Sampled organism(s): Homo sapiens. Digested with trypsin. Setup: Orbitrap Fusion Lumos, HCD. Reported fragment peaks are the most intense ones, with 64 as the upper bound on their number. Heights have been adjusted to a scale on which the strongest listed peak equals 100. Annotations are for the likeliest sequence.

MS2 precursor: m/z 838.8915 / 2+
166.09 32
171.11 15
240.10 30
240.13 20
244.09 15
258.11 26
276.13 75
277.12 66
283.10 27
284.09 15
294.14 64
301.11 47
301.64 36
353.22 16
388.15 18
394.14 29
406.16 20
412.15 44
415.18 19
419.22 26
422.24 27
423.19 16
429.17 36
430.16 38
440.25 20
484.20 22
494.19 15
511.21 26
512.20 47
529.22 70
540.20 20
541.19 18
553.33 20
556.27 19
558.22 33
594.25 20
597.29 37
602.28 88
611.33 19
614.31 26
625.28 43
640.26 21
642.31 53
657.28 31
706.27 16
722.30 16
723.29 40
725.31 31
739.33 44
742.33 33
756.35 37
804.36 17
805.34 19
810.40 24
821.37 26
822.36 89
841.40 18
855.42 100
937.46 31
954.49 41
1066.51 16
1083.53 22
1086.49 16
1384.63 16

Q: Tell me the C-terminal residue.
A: F (phenylalanine).

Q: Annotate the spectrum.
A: 166.09 (y1 +F), 294.14 (y2 +Q), 423.19 (y3 +E), 594.25 (y5 +GN), 723.29 (y6 +E), 822.36 (y7 +V), 171.11 (b2 +LG), 415.18 (b4 +ED), 529.22 (b5 +N), 642.31 (b6 +I), 756.35 (b7 +N), 855.42 (b8 +V), 954.49 (b9 +V), 1083.53 (b10 +E), 276.13 (y2-H2O), 277.12 (y2-NH3), 406.16 (y3-NH3), 706.27 (y6-NH3), 804.36 (y7-H2O), 805.34 (y7-NH3), 511.21 (b5-H2O), 512.20 (b5-NH3), 625.28 (b6-NH3), 739.33 (b7-NH3), 937.46 (b9-NH3), 1066.51 (b10-NH3), 614.31 (a6), 240.10 (int. EQ-H2O), 244.09 (int. NE), 258.11 (int. EQ), 283.10 (int. EGN-H2O), 301.11 (int. EGN), 429.17 (int. GNEQ), 430.16 (int. EGNE)

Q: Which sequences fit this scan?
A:
  LGEDNINVVEGNEQF - 0.99